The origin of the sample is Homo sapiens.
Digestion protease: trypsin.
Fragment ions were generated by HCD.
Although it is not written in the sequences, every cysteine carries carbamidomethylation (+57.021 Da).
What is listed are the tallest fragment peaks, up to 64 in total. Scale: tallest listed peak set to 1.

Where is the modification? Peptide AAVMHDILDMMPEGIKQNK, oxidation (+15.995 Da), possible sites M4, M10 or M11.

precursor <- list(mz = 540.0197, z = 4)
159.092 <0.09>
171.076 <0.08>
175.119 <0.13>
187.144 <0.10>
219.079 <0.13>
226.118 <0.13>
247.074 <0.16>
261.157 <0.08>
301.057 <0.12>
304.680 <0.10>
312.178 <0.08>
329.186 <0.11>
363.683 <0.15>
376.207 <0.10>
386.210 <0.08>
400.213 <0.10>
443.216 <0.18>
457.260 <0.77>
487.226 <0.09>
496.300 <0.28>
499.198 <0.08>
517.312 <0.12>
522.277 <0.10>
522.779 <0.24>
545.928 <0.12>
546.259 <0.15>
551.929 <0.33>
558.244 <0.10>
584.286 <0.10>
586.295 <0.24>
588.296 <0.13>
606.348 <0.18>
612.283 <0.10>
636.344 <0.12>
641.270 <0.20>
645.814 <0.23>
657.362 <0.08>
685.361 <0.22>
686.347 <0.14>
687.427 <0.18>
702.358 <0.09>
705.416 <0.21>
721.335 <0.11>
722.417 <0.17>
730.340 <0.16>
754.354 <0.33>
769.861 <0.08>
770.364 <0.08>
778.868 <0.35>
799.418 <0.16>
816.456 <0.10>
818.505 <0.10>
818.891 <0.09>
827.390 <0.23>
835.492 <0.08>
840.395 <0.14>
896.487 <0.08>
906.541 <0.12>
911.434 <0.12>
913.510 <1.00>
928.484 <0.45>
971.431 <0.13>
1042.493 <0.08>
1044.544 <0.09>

Checked against b6 at 641.270, y11(2+) at 645.814 and b7 at 754.354: M4 fits, no fit for M10. The site that agrees with y9(2+) at 522.779, y11(2+) at 645.814 and b7 at 754.354 is M4 and not M11. Site: M4. Peptide: AAVM[+15.9949]HDILDMMPEGIKQNK.

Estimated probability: 99%
Ion assignments:
261.157,y2
400.213,y7-17(2+)
457.260,y8(2+)
499.198,internal VM[+15.9949]HD
517.312,y4
522.779,y9(2+)
588.296,y10(2+)
641.270,b6
645.814,y11(2+)
702.358,y12(2+)
754.354,b7
799.418,y7-17
816.456,y7
896.487,y8-17
913.510,y8
1044.544,y9